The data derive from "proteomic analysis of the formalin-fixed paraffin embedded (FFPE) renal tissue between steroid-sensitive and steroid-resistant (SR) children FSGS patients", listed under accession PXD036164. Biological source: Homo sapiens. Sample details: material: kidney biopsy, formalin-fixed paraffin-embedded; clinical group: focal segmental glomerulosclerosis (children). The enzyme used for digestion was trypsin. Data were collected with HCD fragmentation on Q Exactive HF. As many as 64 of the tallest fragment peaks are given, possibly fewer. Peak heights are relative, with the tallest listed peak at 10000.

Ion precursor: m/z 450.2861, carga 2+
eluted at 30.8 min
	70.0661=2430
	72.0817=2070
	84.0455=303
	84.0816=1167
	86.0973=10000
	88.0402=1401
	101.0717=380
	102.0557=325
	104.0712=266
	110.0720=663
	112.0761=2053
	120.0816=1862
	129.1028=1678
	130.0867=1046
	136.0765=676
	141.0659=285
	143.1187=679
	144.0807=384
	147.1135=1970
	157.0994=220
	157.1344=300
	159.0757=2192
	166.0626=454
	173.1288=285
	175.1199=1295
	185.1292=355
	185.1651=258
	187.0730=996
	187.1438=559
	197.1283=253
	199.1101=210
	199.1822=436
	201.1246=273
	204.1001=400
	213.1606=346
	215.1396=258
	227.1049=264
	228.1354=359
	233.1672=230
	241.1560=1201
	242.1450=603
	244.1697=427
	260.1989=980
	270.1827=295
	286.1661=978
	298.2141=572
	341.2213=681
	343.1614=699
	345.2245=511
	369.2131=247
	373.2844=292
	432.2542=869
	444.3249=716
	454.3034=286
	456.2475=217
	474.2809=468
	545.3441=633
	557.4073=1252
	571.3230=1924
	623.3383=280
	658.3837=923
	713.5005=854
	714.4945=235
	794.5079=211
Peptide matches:
- DAK(+27.99)LALIK, probability 0.45
- DAK(+27.99)IALIK, probability 0.45
Measured neutral mass: 898.558 Da
Ion assignments (top candidate): 86.0973 (Imm-L/I), 159.0757 (a2), 147.1135 (y1), 129.1028 (y1-H2O), 88.0402 (a1), 557.4073 (y5), 84.0816 (Imm-K-NH3), 130.0867 (y1-NH3), 187.0730 (b2), 260.1989 (y2), 713.5005 (y6), 444.3249 (y4), 343.1614 (b3), 341.2213 (internal AK(+27.99)L), 298.2141 (internal LAL), 228.1354 (internal AK(+27.99)), 185.1292 (internal LA), 157.1344 (internal LA-CO), 270.1827 (internal K(+27.99)L), 373.2844 (y3), 454.3034 (internal K(+27.99)LAL), 623.3383 (b6-NH3), 456.2475 (b4)